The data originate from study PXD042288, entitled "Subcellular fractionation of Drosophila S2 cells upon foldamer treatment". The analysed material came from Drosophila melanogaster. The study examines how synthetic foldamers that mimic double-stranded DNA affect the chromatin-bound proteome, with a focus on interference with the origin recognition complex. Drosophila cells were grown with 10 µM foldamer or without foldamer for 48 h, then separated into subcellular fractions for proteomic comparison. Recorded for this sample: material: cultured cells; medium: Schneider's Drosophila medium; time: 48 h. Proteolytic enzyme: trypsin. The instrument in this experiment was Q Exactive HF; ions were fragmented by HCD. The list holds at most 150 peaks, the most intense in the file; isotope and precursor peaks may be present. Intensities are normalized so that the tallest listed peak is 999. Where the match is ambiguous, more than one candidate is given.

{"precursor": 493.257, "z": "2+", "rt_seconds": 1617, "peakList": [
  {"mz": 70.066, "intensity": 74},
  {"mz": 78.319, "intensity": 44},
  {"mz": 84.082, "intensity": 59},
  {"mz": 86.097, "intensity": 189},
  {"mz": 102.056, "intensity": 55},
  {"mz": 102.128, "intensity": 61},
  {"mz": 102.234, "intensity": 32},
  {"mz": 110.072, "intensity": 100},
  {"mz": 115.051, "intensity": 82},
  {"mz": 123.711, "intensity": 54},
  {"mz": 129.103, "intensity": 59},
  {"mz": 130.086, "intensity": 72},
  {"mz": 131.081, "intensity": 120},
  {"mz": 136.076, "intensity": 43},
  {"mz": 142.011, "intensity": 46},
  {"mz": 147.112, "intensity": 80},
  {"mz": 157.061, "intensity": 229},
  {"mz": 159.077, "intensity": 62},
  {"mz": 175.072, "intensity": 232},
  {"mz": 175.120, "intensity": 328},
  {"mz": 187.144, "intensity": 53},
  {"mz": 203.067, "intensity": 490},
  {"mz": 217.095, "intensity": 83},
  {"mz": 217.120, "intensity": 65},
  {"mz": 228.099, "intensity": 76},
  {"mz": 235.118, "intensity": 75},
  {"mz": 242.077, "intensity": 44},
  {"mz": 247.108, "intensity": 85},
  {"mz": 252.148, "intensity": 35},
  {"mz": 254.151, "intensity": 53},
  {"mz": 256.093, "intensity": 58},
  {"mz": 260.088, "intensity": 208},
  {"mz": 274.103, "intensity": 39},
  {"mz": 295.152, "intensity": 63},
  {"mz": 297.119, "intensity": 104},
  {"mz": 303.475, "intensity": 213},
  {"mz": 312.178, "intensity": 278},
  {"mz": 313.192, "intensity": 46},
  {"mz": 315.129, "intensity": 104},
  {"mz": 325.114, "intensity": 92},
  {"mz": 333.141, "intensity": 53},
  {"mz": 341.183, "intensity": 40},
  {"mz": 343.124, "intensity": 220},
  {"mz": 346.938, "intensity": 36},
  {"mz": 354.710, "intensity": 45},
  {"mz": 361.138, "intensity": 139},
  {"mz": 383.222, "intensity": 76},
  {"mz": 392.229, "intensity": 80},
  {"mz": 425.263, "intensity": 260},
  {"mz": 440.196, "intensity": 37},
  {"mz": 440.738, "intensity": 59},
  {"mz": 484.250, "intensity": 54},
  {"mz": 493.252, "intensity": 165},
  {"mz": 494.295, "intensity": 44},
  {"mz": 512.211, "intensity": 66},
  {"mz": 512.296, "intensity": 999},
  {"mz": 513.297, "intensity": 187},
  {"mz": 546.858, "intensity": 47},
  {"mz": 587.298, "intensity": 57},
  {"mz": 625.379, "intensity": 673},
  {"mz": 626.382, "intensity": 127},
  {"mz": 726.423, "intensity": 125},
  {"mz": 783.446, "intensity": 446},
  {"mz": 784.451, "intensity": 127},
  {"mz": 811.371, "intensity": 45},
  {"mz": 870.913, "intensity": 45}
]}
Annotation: 175.120: y(1) +R, 312.178: y(2) +H, 425.263: y(3) +I, 512.296: y(4) +S, 625.379: y(5) +L, 313.192: y(5) 2+, 726.423: y(6) +T, 783.446: y(7) +G, 392.229: y(7) 2+, 203.067: b(2) +SD, 260.088: b(3) +G, 361.138: b(4) +T, 295.152: y(2)-NH3, 354.710: y(6)-H2O 2+, 383.222: y(7)-H2O 2+, 440.738: y(8)-H2O 2+, 242.077: b(3)-H2O, 343.124: b(4)-H2O, 175.072: a(2), 333.141: a(4), 484.250: parent-H2O 2+, 131.081: GT-CO internal, 159.077: GT internal, 256.093: DGT-H2O internal, 274.103: DGT internal, 86.097: Imm-L/I, 110.072: Imm-H, 513.297: y(4) isotope, 626.382: y(5) isotope, 784.451: y(7) isotope
Suggested sequence: SDGTLSIHR [firm]
Bond coverage: 7 of 8 | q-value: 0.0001 | Source protein: glutamine--fructose-6-phosphate transaminase (isomerizing) (Gfat2, Q9VAW3) | Taxon: Drosophila melanogaster | Measured neutral mass: 984.499 Da | Order not fixed by the main ion series: S1-D2